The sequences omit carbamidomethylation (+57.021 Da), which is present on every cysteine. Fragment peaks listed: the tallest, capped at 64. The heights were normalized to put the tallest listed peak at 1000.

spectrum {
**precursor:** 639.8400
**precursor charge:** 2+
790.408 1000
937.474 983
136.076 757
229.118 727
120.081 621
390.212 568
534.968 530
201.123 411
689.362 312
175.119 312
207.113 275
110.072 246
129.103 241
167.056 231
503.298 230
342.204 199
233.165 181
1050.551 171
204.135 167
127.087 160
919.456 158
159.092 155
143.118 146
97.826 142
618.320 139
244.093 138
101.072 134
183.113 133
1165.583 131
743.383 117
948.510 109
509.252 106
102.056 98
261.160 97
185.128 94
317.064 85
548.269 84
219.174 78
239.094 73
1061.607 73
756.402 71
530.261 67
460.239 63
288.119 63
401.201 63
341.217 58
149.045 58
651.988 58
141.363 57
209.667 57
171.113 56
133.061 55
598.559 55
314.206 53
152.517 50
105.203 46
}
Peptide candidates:
1. LDIFTADIWGK | high
PTMs: none; Formula: C61H91N13O17; Mass error: -0.1 ppm; Share of listed intensity explained: 58%; Cleavages seen: 9 of 10; Protein's organism: Pseudomonas aeruginosa
Ion assignments: y2 +GK 204.135; y3 +W 390.212; y4 +I 503.298; y5 +D 618.320; y6 +A 689.362; y7 +T 790.408; y8 +F 937.474; y9 +I 1050.551; y10 +D 1165.583; b2 +LD 229.118; b3 +I 342.204; y1-H2O 129.103; y8-H2O 919.456; y8-H2O 2+ 460.239; a2 201.123; a3 314.206; int(IF-CO) 233.165; int(IF) 261.160; int(TAD) 288.119; int(TADI) 401.201; Imm-F 120.081; Imm-W 159.092

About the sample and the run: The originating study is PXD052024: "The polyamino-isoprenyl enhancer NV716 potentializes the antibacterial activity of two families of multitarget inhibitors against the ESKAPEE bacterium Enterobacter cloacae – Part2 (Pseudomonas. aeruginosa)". Taxonomy: Pseudomonas aeruginosa BWHPSA046. Recorded for this sample: strain: PAO1; material: total cell lysate; extract: streptavidin enrichment of desthiobiotin-clicked proteins. Proteins were cut into peptides with trypsin. Spectra were acquired on Q Exactive Plus. Processing: isotope clusters collapsed and converted to charge 1; other peaks left as measured.